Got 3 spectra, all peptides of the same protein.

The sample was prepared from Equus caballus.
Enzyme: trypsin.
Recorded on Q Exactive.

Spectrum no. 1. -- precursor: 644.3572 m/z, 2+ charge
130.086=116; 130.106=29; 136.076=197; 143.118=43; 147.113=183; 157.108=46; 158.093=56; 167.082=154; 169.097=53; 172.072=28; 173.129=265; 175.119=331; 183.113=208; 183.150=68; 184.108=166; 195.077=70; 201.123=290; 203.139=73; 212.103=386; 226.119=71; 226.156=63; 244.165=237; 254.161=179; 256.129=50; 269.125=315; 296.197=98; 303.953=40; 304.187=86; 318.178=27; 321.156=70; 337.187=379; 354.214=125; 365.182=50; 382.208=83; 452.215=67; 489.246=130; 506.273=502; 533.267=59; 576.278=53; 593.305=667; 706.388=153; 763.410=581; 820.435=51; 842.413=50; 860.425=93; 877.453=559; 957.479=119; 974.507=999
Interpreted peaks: 175.119 = y1; 506.273 = y4; 593.305 = y5; 706.388 = y6; 763.410 = y7; 382.208 = y7²⁺; 877.453 = y8; 974.507 = y9; 201.123 = b2; 157.108 = y1-H2O; 158.093 = y1-NH3; 321.156 = y2-NH3; 489.246 = y4-NH3; 576.278 = y5-NH3; 860.425 = y8-NH3; 957.479 = y9-NH3; 183.113 = b2-H2O; 296.197 = b3-H2O; 173.129 = a2; 169.097 = int(PA); 172.072 = int(NG); 184.108 = int(PN-CO); 212.103 = int(PN); 256.129 = int(SPA); 269.125 = int(PNG); 136.076 = Imm-Y
Interpretation: LSLPNGLSPAYR (prob. 99%)

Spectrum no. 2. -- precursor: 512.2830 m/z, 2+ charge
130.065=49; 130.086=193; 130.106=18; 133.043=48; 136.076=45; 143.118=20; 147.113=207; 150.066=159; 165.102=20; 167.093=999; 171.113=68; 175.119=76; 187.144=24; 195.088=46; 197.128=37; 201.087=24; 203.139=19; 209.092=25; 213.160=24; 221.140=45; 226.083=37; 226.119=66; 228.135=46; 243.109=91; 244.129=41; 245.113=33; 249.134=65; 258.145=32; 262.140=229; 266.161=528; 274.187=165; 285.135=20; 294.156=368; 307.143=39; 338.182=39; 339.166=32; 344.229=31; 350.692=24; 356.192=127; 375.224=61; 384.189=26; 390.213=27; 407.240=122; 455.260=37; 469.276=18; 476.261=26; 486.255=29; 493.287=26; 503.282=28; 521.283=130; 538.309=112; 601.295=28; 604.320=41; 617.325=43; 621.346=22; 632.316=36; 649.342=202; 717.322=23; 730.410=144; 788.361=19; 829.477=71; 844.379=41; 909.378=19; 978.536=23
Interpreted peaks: 147.113 = y1; 262.140 = y2; 375.224 = y3; 503.282 = y4; 617.325 = y5; 730.410 = y6; 829.477 = y7; 195.088 = b1; 294.156 = b2; 407.240 = b3; 521.283 = b4; 649.342 = b5; 130.086 = y1-NH3; 244.129 = y2-H2O; 245.113 = y2-NH3; 486.255 = y4-NH3; 632.316 = b5-NH3; 167.093 = a1; 266.161 = a2; 493.287 = a4; 621.346 = a5; 213.160 = int(VL); 228.135 = int(LN); 243.109 = int(NQ); 356.192 = int(LNQ); 455.260 = int(VLNQ); 469.276 = int(LNQI)
Interpretation: (+57.02)-HVLNQIDK (prob. 85%); alternatively H(+57.02)VLNQIDK (prob. 5%)
Positional isomers that this scan does not fully resolve.

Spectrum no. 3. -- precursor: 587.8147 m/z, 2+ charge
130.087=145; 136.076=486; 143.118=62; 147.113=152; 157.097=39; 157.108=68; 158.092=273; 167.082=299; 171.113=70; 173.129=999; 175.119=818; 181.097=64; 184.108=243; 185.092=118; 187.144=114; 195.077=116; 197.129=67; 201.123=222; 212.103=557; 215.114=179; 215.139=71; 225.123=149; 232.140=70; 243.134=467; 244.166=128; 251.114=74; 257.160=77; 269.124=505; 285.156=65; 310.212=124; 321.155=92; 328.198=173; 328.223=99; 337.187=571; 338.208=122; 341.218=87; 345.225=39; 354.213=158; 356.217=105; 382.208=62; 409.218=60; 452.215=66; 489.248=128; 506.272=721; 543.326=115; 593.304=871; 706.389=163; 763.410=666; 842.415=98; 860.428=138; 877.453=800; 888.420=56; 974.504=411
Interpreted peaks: 175.119 = y1; 409.218 = y3; 506.272 = y4; 593.304 = y5; 706.389 = y6; 763.410 = y7; 382.208 = y7²⁺; 877.453 = y8; 974.504 = y9; 201.123 = b2; 157.108 = y1-H2O; 158.092 = y1-NH3; 321.155 = y2-NH3; 489.248 = y4-NH3; 860.428 = y8-NH3; 452.215 = b5-NH3; 173.129 = a2; 143.118 = int(GL-CO); 157.097 = int(SP-CO); 167.082 = int(SP-H2O); 171.113 = int(GL); 184.108 = int(PN-CO); 185.092 = int(SP); 212.103 = int(PN); 269.124 = int(PNG); 285.156 = int(NGL); 136.076 = Imm-Y
Interpretation: SLPNGLSPAYR (prob. 99%)

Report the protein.
Alpha-2-HS-glycoprotein (AHSG, A0A5F5Q0V8).

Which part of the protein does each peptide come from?
LSLPNGLSPAYR (17-28), SLPNGLSPAYR (18-28), HVLNQIDK (58-65).

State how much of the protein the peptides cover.
The covered part amounts to 20 of 363 residues (6%).